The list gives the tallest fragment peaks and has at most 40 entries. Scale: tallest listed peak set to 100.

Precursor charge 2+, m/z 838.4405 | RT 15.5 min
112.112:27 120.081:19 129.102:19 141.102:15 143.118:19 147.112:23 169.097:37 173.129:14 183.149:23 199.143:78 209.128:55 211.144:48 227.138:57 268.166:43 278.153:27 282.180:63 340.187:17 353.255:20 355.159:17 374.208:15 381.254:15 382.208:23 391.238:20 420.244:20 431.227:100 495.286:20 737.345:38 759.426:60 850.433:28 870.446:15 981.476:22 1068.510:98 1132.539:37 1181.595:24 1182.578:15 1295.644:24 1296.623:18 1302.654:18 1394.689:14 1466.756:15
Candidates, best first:
1. LPAVNLSMLSGSDLMK (prob. 99%)
Formula: C72H126N18O23S2
Calculated mass: 1674.8685 Da
Error: -1.2 ppm
Cleavages seen: 11 of 15
Residues the ladder does not order: L1-P2, S10-D13
Ion assignments:
y1 +K 147.112
y2 +M 278.153
y3 +L 391.238
y7 737.345
y8 +L 850.433
y9 +M 981.476
y10 +S 1068.510
y11 +L 1181.595
y12 +N 1295.644
y13 +V 1394.689
b2 +LP 211.144
b3 +A 282.180
b4 +V 381.254
b5 +N 495.286
y1-H2O 129.102
y3-NH3 374.208
a2 183.149
a4 353.255
int(PAV) 268.166
int(PAVN) 382.208

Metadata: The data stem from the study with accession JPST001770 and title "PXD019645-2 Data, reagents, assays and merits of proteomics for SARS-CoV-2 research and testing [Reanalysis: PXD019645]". Digested with trypsin. What were the spectra measured on? Orbitrap Fusion Lumos.